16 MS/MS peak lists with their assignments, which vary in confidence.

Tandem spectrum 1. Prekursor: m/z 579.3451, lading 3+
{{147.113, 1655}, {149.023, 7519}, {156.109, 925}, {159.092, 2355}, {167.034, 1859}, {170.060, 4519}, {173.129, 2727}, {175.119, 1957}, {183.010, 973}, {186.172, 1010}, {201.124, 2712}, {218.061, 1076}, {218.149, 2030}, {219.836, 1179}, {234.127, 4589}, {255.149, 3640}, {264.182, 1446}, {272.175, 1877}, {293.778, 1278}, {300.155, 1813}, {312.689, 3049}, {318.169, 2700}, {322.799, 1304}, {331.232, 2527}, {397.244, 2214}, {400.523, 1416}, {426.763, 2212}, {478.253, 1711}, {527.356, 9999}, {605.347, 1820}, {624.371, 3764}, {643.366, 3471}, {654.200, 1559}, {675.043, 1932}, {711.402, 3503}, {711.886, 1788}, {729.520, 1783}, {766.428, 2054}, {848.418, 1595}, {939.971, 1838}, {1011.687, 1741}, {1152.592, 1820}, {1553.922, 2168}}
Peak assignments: {"y1": 147.113, "a2": 173.129, "b2": 201.124, "y6++": 312.689, "b4-H2O": 397.244, "y6": 624.371, "y7": 711.402}
Top hit: ISLTIVDAVISPPSVPK
Match probability: 0.90
Chemical formula: C80H138N18O24
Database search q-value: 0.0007
Stretches of unproven order: I1-S2, L3-I10, P12-P16

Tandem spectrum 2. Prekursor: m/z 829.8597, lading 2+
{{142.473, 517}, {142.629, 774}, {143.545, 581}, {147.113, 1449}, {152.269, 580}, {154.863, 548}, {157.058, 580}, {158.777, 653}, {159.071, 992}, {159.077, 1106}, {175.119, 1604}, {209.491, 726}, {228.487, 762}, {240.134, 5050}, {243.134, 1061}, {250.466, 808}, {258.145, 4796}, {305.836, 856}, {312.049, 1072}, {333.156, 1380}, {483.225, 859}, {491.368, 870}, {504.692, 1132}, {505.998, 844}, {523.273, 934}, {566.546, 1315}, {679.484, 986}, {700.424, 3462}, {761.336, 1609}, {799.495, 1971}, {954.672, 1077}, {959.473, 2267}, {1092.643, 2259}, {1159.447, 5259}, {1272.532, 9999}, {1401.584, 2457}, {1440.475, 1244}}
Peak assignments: {"y1": 147.113, "b3-H2O": 240.134, "b3": 258.145, "b6-H2O": 483.225, "y11": 1272.532, "y12": 1401.584}
Top hit: SLGEGGYQYEM(+15.99)GSHK
Match probability: 0.60

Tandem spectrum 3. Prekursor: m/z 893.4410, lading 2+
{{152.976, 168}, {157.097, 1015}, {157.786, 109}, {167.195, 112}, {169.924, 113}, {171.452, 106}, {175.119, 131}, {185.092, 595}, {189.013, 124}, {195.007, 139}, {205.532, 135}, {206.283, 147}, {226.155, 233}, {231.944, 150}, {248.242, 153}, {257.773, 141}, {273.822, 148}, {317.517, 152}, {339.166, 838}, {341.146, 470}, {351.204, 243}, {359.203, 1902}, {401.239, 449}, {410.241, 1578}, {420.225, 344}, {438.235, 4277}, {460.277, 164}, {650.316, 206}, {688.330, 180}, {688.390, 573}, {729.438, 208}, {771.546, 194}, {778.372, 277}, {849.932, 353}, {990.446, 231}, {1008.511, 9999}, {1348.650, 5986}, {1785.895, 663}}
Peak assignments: {"a2": 157.097, "y1": 175.119, "b2": 185.092, "b4": 339.166, "PGAD internal": 341.146, "PPGV internal": 351.204, "y3": 359.203, "a5": 410.241, "b5-H2O": 420.225, "b5": 438.235, "b9": 778.372, "y18++": 849.932, "y10": 1008.511, "y14": 1348.650}
Top hit: SPPGVPGADPPSPGVDPSR
Match probability: 0.90
Chemical formula: C77H120N22O27
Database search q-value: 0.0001
Stretches of unproven order: P3-G4, P6-D9, P10-D16, P17-S18

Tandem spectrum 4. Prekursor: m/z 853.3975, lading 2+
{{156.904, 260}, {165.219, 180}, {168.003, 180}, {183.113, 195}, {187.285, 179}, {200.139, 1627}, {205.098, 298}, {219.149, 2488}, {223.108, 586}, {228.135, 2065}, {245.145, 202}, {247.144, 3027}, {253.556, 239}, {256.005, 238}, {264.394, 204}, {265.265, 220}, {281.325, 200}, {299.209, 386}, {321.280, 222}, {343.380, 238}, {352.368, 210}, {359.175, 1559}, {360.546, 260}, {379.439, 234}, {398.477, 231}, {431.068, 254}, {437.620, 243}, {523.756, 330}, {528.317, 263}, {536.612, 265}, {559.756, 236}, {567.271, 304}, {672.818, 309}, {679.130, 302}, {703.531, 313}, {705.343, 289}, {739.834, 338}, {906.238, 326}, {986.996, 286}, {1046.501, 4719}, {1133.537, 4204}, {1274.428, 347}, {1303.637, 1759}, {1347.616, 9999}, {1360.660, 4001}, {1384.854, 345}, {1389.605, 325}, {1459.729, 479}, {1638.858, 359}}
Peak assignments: {"a2": 200.139, "b2": 228.135, "b3": 359.175, "y7": 705.343, "y15++": 739.834, "y14": 1347.616}
Top hit: NLMPGSGWSAGVSEEGK
Match probability: 0.60

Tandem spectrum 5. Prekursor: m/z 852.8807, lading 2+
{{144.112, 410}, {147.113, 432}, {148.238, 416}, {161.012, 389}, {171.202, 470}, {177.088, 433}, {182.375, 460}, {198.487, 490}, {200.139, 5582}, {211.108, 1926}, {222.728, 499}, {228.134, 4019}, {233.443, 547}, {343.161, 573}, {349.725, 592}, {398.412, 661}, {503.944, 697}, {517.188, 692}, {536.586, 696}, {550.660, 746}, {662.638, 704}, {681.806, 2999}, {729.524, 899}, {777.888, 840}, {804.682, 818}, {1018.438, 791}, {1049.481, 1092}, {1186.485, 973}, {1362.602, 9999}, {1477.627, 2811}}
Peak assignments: {"y1": 147.113, "a2": 200.139, "b2-NH3": 211.108, "b2": 228.134, "b3": 343.161, "y13++": 681.806, "y10": 1049.481, "y13": 1362.602, "y14": 1477.627}
Top hit: NLDPSEDEASGNESIK
Match probability: 0.90
Chemical formula: C68H109N19O32
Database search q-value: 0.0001
Stretches of unproven order: N1-L2, P4-E6, D7-I15

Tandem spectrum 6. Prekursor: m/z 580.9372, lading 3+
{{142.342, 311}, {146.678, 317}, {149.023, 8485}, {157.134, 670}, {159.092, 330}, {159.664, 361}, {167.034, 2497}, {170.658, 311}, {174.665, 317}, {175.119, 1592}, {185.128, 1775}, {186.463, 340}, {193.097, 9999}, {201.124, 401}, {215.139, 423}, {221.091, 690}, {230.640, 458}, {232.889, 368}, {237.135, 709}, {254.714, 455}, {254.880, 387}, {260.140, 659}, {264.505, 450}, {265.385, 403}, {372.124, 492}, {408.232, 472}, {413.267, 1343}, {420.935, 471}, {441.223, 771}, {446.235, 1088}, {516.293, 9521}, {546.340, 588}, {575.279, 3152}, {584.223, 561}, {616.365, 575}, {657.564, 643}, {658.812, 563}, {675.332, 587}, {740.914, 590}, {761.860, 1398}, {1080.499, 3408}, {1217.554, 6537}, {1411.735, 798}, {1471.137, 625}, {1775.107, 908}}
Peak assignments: {"y1": 175.119, "a2": 193.097, "b2": 221.091, "GFVH internal": 441.223, "y4": 446.235, "y5": 575.279, "y11++": 658.812, "y9": 1080.499, "y10": 1217.554}
Top hit: GYGFVHFETQEAAER
Match probability: 0.99
Chemical formula: C78H109N21O25
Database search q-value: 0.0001
Stretches of unproven order: G1-Y2, G3-F4, F7-Q10, A12-E14

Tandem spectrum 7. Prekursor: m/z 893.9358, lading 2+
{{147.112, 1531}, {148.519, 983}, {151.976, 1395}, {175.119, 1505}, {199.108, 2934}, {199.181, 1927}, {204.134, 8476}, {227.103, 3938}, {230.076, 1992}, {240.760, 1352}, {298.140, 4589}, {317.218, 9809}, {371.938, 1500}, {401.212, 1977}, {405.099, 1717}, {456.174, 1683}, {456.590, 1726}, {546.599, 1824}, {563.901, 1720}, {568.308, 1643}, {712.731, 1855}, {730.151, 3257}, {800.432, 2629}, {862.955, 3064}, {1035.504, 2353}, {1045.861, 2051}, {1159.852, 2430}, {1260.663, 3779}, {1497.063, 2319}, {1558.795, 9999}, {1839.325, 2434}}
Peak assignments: {"y1": 147.112, "y2": 204.134, "b2": 230.076, "PEA internal": 298.140, "y3": 317.218, "b4": 456.174, "y11": 1260.663}
Top hit: DNPEATQQMNDLIIGK
Match probability: 0.90
Chemical formula: C74H123N21O28S
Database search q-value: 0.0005
Stretches of unproven order: D1-N2, P3-E4, T6-I13

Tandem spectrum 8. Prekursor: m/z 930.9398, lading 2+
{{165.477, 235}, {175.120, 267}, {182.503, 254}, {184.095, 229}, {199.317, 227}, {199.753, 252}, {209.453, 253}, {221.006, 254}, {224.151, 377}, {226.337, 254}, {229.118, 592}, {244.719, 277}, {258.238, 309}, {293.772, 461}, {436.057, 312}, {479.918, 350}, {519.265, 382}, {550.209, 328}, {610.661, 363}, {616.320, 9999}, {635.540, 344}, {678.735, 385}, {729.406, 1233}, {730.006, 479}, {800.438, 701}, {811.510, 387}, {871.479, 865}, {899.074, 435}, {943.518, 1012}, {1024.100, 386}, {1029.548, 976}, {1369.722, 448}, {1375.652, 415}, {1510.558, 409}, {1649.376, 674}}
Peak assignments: {"y1": 175.120, "b2": 229.118, "y4": 519.265, "y5": 616.320, "y6": 729.406, "y7": 800.438, "y8": 871.479, "y10": 1029.548}
Top hit: VENGSTDESAAALPGTWR
Match probability: 0.90
Chemical formula: C78H121N23O30
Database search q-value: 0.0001
Stretches of unproven order: V1-E2, N3-E8, S9-A10, G15-W17

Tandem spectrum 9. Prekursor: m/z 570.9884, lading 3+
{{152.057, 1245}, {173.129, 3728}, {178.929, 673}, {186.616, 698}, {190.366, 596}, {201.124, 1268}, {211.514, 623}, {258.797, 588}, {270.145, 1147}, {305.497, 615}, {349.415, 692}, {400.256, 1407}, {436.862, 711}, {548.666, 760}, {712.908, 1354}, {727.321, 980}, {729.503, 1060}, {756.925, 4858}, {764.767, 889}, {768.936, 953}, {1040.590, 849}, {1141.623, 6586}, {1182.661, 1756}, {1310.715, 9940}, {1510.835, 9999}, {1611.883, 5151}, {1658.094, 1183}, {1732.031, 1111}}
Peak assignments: {"a2": 173.129, "b2": 201.124, "b3-H2O": 270.145, "y4": 400.256, "y11": 1182.661, "y12": 1310.715, "y14": 1510.835, "y15": 1611.883}
Top hit: VTSLQGRPQDTKPGVK
Match probability: 0.90
Chemical formula: C73H127N23O24
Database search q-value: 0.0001
Stretches of unproven order: S3-L4, G6-K12, P13-K16

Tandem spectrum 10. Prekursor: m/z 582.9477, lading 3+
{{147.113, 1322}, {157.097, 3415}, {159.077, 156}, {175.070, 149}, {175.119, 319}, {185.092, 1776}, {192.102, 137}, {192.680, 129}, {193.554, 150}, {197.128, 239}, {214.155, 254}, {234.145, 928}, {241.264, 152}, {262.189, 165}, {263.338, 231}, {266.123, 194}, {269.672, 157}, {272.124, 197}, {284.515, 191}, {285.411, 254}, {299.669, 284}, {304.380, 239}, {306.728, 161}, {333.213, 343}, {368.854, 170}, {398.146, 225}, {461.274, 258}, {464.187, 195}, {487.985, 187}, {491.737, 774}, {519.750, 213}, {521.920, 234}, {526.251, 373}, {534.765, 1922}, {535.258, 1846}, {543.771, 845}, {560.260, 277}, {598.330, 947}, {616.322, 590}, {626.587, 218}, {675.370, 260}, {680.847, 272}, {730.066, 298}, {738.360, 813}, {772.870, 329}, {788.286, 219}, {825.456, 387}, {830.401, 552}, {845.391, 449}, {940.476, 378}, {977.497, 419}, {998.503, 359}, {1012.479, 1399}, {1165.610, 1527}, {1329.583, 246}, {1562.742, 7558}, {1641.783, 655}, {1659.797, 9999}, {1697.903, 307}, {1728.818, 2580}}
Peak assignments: {"y1": 147.113, "a2": 157.097, "b2": 185.092, "y2": 234.145, "HQ internal": 266.123, "b3": 272.124, "y5++": 299.669, "y3": 333.213, "y4": 461.274, "y5": 598.330, "y10++": 616.322, "y11++": 680.847, "y12++": 738.360, "y13-H2O++": 772.870, "y7": 825.456, "y14++": 830.401, "y8": 940.476, "y13": 1562.742, "y14-H2O": 1641.783, "y14": 1659.797}
Top hit: SPSDEYKDNLHQVSK
Match probability: 0.99
Chemical formula: C74H115N21O28
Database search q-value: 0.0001
Stretches of unproven order: Y6-K7, N9-L10

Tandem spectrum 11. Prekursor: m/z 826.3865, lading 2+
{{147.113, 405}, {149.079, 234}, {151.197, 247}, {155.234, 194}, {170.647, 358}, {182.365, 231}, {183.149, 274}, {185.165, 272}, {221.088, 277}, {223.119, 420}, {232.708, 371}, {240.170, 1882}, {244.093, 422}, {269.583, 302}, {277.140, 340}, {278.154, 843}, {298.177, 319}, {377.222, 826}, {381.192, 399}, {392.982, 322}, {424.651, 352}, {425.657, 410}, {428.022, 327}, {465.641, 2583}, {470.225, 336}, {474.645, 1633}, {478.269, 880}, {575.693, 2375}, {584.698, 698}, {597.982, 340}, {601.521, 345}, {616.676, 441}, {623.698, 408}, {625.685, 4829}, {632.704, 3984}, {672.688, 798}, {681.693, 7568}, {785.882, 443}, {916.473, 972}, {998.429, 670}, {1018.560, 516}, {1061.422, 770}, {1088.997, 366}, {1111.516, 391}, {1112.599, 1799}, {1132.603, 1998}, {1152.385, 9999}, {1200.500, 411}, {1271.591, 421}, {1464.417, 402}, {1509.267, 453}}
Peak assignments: {"y1": 147.113, "b3": 244.093, "y2": 278.154, "y3": 377.222, "y4": 478.269, "y9": 1018.560, "b10": 1061.422, "y10": 1132.603}
Top hit: AGDM(+15.99)ENAENILTVMK
Match probability: 0.90
Chemical formula: C67H114N18O26S2
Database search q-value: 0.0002
Stretches of unproven order: A1-D3, M4-E5, A7-I10

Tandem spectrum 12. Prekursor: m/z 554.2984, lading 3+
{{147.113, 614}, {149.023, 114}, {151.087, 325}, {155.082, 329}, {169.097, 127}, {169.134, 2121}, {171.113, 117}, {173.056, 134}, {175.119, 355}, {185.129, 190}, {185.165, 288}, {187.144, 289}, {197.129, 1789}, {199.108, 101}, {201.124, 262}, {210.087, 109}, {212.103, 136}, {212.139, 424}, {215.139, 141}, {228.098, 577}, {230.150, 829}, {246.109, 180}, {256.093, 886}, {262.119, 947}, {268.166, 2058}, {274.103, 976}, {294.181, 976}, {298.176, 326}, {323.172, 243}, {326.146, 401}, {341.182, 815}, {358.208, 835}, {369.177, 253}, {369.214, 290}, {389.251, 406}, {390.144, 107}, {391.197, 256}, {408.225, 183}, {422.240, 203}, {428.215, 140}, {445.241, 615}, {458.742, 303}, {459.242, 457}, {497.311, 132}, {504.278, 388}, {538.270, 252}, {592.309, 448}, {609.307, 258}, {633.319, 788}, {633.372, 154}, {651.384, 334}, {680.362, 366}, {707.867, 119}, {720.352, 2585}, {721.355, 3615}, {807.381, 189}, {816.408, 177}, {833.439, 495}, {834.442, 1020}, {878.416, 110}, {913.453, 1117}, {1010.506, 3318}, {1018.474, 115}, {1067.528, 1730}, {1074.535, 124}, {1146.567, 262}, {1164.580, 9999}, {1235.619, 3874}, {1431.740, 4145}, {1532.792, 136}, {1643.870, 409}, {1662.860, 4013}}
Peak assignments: {"y1": 147.113, "PG internal": 155.082, "AP internal": 169.097, "PV-CO internal": 169.134, "VA internal": 171.113, "PV internal": 197.129, "TP internal": 199.108, "PN internal": 212.103, "b2-H2O": 212.139, "b2": 230.150, "PVA internal": 268.166, "TPV internal": 298.176, "APGP internal": 323.172, "y3-NH3": 341.182, "y3": 358.208, "TPVA internal": 369.214, "PVAPG internal": 422.240, "y4-NH3": 428.215, "y4": 445.241, "b5": 497.311, "y5": 592.309, "y12-H2O++": 609.307, "b7-H2O": 633.372, "b7": 651.384, "y7": 816.408, "y8": 913.453, "y9": 1010.506, "y10": 1067.528, "y11-H2O": 1146.567, "y11": 1164.580, "y12": 1235.619, "y14": 1431.740, "y15": 1532.792}
Top hit: KTPVAPGPPSHFSPNK
Match probability: 0.99
Chemical formula: C76H117N21O21
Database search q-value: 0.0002
Stretches of unproven order: P3-V4, S10-H11, P14-N15

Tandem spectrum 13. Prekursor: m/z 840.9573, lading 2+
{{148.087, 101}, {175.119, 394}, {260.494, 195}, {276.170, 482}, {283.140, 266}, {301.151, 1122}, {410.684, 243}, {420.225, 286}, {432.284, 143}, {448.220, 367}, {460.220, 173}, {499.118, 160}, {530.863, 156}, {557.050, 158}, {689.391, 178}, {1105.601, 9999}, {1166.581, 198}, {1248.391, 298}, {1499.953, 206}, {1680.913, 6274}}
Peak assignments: {"y1": 175.119, "FK internal": 276.170, "b3-H2O": 283.140, "b3": 301.151, "a4": 420.225, "b4": 448.220, "y7": 689.391, "y11": 1105.601, "p": 1680.913}
Top hit: VSNFKPGVYAVSVTGR
Match probability: 0.90
Chemical formula: C76H121N21O22
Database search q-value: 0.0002
Stretches of unproven order: V1-N3, P6-Y9, A10-G15

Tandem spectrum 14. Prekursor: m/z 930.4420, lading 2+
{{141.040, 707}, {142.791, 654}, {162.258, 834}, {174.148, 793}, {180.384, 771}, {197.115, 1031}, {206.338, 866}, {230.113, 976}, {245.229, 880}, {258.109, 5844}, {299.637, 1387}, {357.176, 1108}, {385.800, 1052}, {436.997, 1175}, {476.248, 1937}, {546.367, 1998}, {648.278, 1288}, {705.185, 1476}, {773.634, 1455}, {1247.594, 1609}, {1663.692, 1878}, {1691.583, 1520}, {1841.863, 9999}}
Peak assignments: {"a2": 230.113, "b2": 258.109, "b3": 357.176, "y5": 476.248, "y11": 1247.594}
Top hit: QEVQQEVEEWVASGNK
Match probability: 0.90
Chemical formula: C79H122N22O30
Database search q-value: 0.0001
Stretches of unproven order: Q1-E2, E6-V11, A12-K16

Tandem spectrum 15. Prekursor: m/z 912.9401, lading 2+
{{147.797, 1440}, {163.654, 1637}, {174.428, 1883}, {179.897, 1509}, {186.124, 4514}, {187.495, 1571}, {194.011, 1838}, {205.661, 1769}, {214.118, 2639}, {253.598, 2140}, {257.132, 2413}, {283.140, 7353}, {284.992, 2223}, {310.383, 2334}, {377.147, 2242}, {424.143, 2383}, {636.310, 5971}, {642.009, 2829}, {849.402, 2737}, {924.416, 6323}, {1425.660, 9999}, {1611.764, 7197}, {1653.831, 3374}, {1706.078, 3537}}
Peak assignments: {"a2": 186.124, "b2": 214.118, "b3-H2O": 283.140, "y5": 636.310, "y8": 924.416, "y13": 1425.660, "y15": 1611.764}
Top hit: NVSVTSEALSSNPSYNR
Match probability: 0.90
Chemical formula: C75H121N23O30
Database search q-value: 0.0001
Stretches of unproven order: N1-V2, S3-V4, T5-L9, S10-N12, P13-R17

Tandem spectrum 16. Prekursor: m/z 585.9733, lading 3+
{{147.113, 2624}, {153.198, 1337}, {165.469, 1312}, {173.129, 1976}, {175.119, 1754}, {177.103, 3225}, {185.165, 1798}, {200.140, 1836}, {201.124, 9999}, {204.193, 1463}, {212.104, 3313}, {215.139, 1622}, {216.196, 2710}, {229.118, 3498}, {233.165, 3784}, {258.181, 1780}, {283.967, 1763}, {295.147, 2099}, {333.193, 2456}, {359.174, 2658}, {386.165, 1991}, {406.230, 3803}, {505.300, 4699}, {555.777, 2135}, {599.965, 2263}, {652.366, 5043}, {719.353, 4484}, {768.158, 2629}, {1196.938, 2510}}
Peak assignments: {"y1": 147.113, "y2-H2O": 200.140, "y2-NH3": 201.124, "FPN internal": 359.174, "y4": 406.230, "y5": 505.300, "y6": 652.366, "b7": 719.353}
Top hit: VGGFPNFLSNAFVSTAK
Match probability: 0.90
Chemical formula: C82H122N20O23
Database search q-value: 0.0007
Stretches of unproven order: V1-F7, L8-A11, S14-A16

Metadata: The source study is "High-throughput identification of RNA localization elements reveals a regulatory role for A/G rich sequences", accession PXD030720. The sample was obtained from Mus musculus. Protein digestion was performed with trypsin. Acquisition instrument: Q Exactive HF. Where isotope peaks gave a fragment's charge, it was converted to its singly charged m/z.